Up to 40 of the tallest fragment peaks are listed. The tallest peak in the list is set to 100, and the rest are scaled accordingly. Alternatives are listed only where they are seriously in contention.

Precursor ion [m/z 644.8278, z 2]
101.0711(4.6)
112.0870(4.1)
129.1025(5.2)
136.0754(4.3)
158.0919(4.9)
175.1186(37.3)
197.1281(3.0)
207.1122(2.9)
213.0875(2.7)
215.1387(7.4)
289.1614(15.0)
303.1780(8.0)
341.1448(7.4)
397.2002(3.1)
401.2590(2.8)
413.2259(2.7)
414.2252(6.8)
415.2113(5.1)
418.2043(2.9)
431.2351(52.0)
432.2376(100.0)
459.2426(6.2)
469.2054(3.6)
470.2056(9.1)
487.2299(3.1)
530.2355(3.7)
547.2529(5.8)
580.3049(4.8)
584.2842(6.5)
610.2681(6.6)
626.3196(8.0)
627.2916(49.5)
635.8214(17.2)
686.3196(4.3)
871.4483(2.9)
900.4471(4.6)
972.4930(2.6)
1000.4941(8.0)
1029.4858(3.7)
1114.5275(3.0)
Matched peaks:
112.0870 → immonium R-NH3
158.0919 → y1-NH3+
175.1186 → y1+
215.1387 → a2+
289.1614 → y2+
418.2043 → y3+
459.2426 → y7++
580.3049 → y9++
635.8214 → p-H2O++
686.3196 → y5-NH3+
871.4483 → b7+
900.4471 → y7-NH3+
972.4930 → a8+
1000.4941 → b8+
1029.4858 → y8-NH3+
1114.5275 → b9+
Proposed sequence: ELETLREENR
Conf.: 99%
Modifications: none
Monoisotopic mass: 1287.6419 Da
Precursor error: -0.7 ppm
Matched intensity: 30%
Bonds covered: 5 of 9
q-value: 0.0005
Source protein: Ribonucleoside-diphosphate reductase small chain 1 (RNR2, P09938)
Measured neutral mass: 1287.641 Da
Residues whose order the peaks leave open: L2-E3, T4-E7

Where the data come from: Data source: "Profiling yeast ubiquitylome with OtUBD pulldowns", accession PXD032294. Sample: Saccharomyces cerevisiae. Yeast grown in YPD to mid-log phase and lysed by cryogrinding with NEM. Lysate was native or urea-denatured, then pulled down with OtUBD or control resin and eluted with glycine pH 2.5. Proteins were MMTS-alkylated, trypsin-digested and analysed by LC-MS/MS on a Q Exactive. Sample conditions: material: whole cell lysate, affinity pulldown eluate; medium: YPD; time: mid-exponential phase. Proteins were digested with trypsin. Measurements were performed with Q Exactive as the instrument.